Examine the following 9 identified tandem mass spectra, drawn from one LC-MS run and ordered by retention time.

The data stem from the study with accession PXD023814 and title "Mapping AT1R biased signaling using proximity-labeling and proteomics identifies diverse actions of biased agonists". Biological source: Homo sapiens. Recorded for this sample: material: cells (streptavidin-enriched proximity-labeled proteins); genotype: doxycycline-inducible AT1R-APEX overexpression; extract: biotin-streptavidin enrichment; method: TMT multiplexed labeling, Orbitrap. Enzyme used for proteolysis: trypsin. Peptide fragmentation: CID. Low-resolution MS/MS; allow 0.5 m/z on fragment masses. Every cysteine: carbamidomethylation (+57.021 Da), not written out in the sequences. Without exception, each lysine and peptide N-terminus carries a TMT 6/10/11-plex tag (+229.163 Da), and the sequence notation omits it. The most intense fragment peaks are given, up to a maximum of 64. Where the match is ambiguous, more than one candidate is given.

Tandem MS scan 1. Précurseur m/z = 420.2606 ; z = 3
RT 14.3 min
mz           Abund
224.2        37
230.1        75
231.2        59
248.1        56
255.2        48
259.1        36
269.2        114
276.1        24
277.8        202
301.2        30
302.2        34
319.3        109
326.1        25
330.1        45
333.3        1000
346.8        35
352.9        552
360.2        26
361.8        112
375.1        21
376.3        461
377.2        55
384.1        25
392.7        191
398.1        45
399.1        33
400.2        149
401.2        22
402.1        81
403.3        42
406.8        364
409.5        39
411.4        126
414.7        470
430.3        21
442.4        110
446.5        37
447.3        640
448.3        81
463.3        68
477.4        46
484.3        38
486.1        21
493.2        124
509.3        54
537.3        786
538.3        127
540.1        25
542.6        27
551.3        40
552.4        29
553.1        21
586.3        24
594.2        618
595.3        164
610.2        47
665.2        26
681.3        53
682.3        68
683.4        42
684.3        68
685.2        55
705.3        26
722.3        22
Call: AVHQFAK
Match probability: 0.99
Modifications: only the fixed ones
Elemental formula: C53[13C]8H97N13[15N]2O13
Monoisotopic mass: 1257.7599 Da
Cleavages seen: 6 of 6
Order not fixed by the main ion series: none
Fragment annotation: y(1) (376.3), y(2) (447.3), y(3) (594.2), y(4)²⁺ (361.8), b(1) (301.2), b(2) (400.2), b(3) (537.3), b(3)²⁺ (269.2), b(4)²⁺ (333.3), b(5)²⁺ (406.8), b(6)²⁺ (442.4), a(3) (509.3), y(1) iso1 (377.2), b(2) iso1 (401.2), y(2) iso1 (448.3), b(3) iso1 (538.3), y(3) iso1 (595.3)

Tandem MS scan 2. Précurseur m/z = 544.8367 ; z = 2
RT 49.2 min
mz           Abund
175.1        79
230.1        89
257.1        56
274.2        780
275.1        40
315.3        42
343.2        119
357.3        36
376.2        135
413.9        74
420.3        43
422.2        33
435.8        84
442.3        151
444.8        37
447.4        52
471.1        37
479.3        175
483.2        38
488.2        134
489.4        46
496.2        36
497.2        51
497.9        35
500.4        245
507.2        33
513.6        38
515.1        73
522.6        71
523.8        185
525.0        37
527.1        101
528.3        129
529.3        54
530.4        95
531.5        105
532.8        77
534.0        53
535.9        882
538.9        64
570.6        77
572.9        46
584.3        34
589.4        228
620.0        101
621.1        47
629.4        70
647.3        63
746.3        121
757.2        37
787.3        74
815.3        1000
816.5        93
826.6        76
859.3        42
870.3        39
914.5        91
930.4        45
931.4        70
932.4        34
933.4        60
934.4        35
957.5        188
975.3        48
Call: LVFPEVR
Match probability: 0.90
Modifications: only the fixed ones
Elemental formula: C49[13C]4H86N11[15N]O12
Monoisotopic mass: 1087.6593 Da
Cleavages seen: 5 of 6
Order not fixed by the main ion series: P4-E5
Fragment annotation: y(1) (175.1), y(2) (274.2), y(4) (500.4), y(5) (647.3), y(6) (746.3), b(1) (343.2), b(2) (442.3), b(3) (589.4), b(5) (815.3), b(6) (914.5), y(2)-NH3 (257.1), y(4)-NH3 (483.2), prec-H2O²⁺ (535.9), b(5) iso1 (816.5)

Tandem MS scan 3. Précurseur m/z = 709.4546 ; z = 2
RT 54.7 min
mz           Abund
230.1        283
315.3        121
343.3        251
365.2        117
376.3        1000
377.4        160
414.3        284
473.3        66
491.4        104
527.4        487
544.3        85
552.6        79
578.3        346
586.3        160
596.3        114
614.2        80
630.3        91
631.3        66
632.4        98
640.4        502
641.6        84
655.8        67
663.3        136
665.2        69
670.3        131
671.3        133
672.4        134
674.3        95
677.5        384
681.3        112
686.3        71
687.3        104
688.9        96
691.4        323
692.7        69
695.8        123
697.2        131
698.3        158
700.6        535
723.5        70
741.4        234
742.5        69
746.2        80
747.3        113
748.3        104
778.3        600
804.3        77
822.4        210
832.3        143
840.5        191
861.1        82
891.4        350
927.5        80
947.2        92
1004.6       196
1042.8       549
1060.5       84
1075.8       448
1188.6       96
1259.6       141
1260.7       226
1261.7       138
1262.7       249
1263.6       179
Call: IALITVSDK
Match probability: 0.99
Modifications: only the fixed ones
Elemental formula: C59[13C]8H118N12[15N]2O18
Monoisotopic mass: 1416.8958 Da
Cleavages seen: 8 of 8
Order not fixed by the main ion series: none
Fragment annotation: y(1) (376.3), y(2) (491.4), y(3) (578.3), y(4) (677.5), y(5) (778.3), y(6) (891.4), y(7) (1004.6), y(8) (1075.8), b(1) (343.3), b(2) (414.3), b(3) (527.4), b(4) (640.4), b(5) (741.4), b(6) (840.5), b(7) (927.5), b(8) (1042.8), y(2)-H2O (473.3), b(5)-H2O (723.5), b(6)-H2O (822.4), a(1) (315.3), prec-H2O²⁺ (700.6), y(1) iso1 (377.4), b(5) iso1 (742.5)

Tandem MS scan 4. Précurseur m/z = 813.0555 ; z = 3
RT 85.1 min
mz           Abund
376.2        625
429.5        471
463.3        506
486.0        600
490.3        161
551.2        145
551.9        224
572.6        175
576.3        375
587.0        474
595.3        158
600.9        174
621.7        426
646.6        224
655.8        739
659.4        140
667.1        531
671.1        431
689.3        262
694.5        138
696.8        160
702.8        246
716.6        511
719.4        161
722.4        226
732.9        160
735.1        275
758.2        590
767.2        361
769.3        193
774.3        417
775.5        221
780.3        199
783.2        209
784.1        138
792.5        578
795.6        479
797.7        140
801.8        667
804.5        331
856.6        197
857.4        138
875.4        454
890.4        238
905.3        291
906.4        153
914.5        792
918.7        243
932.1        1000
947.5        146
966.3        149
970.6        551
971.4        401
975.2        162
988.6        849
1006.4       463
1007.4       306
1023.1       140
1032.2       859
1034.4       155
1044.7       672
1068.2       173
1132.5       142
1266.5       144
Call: DIFHDLMACVTMDNLQER
Match probability: 0.99
Modifications: only the fixed ones
Elemental formula: C100[13C]4H166N27[15N]O33S3
Monoisotopic mass: 2436.1439 Da
Cleavages seen: 9 of 17
Order not fixed by the main ion series: D1-L6, N14-E17
Fragment annotation: y(5) (659.4), y(6) (774.3), y(7) (905.3), y(8) (1006.4), b(6) (970.6), b(6)²⁺ (486.0), b(7)²⁺ (551.2), b(8)²⁺ (587.0), b(9)²⁺ (667.1), b(10)²⁺ (716.6), b(11)²⁺ (767.2), b(17)²⁺ (1132.5), y(7) iso1 (906.4), b(6) iso1 (971.4), y(8) iso1 (1007.4)

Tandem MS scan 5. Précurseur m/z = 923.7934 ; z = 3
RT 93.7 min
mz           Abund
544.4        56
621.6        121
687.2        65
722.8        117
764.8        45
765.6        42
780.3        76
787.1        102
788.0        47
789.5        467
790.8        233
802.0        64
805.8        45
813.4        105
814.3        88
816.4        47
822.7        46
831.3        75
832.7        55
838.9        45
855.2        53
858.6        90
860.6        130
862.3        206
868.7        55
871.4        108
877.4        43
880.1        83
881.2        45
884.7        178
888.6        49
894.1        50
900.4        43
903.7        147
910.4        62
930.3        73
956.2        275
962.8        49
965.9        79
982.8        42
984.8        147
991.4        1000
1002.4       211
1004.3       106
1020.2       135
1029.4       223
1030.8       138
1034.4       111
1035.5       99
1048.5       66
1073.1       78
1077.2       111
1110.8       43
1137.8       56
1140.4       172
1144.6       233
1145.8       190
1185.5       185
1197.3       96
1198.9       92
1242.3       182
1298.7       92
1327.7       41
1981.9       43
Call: YQYFVVDPMAEYNMPQYILR
Match probability: 0.90
Modifications: only the fixed ones
Elemental formula: C127[13C]4H190N27[15N]O34S2
Monoisotopic mass: 2768.3545 Da
Cleavages seen: 10 of 19
Order not fixed by the main ion series: Y1-F4, M9-A10, N13-M14, P15-Y17, I18-R20
Fragment annotation: y(6) (789.5), y(8) (1034.4), y(12)²⁺ (764.8), y(14)²⁺ (871.4), b(4) (831.3), b(5) (930.3), b(6) (1029.4), b(7) (1144.6), b(10)²⁺ (722.8), b(11)²⁺ (787.1), b(14)²⁺ (991.4), b(17)²⁺ (1185.5), y(13)²⁺ or b(4)-H2O (813.4), y(14)-NH3²⁺ or y(14)-H2O²⁺ (862.3)

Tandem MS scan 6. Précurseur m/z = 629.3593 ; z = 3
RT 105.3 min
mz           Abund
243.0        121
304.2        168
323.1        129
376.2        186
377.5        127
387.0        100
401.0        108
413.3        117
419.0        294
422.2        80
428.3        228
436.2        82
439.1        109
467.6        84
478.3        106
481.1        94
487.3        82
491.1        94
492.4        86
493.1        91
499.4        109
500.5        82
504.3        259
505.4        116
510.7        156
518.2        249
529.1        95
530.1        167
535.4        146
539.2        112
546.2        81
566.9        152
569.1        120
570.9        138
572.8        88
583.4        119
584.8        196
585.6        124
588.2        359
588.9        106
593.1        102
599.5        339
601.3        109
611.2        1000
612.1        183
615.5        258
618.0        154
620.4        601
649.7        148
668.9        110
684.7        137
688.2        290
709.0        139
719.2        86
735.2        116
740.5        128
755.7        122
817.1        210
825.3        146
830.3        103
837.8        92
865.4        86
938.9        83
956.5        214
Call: QQLLLMLEGLVDER
Match probability: 0.99
Modifications: only the fixed ones
Elemental formula: C80[13C]4H145N20[15N]O25S
Monoisotopic mass: 1885.0546 Da
Cleavages seen: 8 of 13
Order not fixed by the main ion series: Q1-L4, G9-L10, E13-R14
Fragment annotation: y(2) (304.2), y(3) (419.0), y(4) (518.2), y(6) (688.2), y(7) (817.1), y(10)²⁺ (588.2), b(5) (825.3), b(6) (956.5), b(7)²⁺ (535.4), b(10)²⁺ (684.7), b(8)²⁺ or b(3) (599.5)

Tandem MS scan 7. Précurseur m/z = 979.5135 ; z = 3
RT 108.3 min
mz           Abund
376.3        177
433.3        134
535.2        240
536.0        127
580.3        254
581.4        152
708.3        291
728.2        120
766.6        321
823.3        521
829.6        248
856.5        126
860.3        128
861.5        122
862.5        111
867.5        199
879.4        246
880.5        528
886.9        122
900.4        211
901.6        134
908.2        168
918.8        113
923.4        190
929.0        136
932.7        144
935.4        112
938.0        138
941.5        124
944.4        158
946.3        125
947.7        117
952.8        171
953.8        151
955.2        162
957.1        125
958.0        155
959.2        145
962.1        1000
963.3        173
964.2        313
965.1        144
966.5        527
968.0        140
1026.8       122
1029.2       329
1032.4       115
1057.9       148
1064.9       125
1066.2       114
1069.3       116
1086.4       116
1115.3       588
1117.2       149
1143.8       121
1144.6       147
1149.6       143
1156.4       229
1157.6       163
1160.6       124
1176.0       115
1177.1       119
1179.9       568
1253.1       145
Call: RDLNPEDFWEIIGELGDGAFGK
Match probability: 0.99
Modifications: only the fixed ones
Elemental formula: C128[13C]8H204N30[15N]2O40
Monoisotopic mass: 2935.5122 Da
Cleavages seen: 12 of 21
Order not fixed by the main ion series: R1-N4, P5-D7, F8-E10, E14-L15
Fragment annotation: y(1) (376.3), y(2) (433.3), y(3) (580.3), y(5) (708.3), y(6) (823.3), y(7) (880.5), y(10) (1179.9), b(4) (728.2), b(7) (1069.3), b(7)²⁺ (535.2), b(10)²⁺ (766.6), b(12)²⁺ (879.4), b(13)²⁺ (908.2), b(15)²⁺ (1029.2), b(16)²⁺ (1057.9), b(17)²⁺ (1115.3), b(18)²⁺ (1143.8)

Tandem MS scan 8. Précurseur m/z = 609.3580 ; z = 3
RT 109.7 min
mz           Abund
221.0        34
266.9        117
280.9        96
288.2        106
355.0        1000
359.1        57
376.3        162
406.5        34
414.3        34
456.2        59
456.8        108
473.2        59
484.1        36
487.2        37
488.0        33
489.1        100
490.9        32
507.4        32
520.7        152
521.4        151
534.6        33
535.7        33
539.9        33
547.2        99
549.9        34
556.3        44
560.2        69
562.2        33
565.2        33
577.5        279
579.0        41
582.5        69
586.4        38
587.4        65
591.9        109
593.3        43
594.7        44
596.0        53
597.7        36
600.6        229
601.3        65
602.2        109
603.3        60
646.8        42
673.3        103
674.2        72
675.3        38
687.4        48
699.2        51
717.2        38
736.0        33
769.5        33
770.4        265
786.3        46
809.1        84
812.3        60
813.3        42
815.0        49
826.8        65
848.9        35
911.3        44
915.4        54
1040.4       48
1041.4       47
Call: NLLELVELADQALR
Match probability: 0.90
Modifications: only the fixed ones
Elemental formula: C78[13C]4H141N20[15N]O25
Monoisotopic mass: 1825.0512 Da
Cleavages seen: 9 of 13
Order not fixed by the main ion series: N1-E4, L13-R14
Fragment annotation: y(2) (288.2), y(3) (359.1), y(4) (487.2), y(5) (602.2), y(6) (673.3), y(7) (786.3), y(8) (915.4), b(4) (699.2), b(5) (812.3), b(7) (1040.4), b(7)²⁺ (520.7), b(8)²⁺ (577.5)

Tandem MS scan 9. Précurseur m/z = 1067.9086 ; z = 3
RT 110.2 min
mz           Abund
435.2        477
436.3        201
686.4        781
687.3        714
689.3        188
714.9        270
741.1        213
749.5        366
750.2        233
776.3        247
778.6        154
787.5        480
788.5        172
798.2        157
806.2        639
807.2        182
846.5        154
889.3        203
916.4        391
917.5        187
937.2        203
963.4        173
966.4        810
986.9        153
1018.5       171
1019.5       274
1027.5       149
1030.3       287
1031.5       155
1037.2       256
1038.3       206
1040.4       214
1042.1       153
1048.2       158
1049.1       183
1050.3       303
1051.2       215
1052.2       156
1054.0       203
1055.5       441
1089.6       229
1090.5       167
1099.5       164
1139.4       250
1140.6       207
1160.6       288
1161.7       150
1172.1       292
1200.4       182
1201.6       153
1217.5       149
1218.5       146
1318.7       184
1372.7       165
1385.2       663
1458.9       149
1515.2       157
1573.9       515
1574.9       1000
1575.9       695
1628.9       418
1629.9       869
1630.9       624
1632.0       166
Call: EAMQQVLDNLGSLPSATGAAELDLIFLR
Match probability: 0.90
Modifications: only the fixed ones
Elemental formula: C138[13C]4H234N35[15N]O45S
Monoisotopic mass: 3200.6954 Da
Cleavages seen: 10 of 27
Order not fixed by the main ion series: E1-Q4, Q5-L13, P14-A16, D23-I25, F26-R28
Fragment annotation: y(3) (435.2), y(6) (776.3), y(7) (889.3), y(8) (1018.5), y(9) (1089.6), y(10) (1160.6), y(11) (1217.5), y(12) (1318.7), y(15) (1573.9), y(15)²⁺ (787.5), b(4) (689.3), b(13) (1628.9), y(13)-NH3 (1372.7), y(15)-H2O²⁺ (778.6), b(19)-H2O²⁺ (1048.2), b(6) or y(18)²⁺ (916.4), y(9) iso1 (1090.5), y(10) iso1 (1161.7)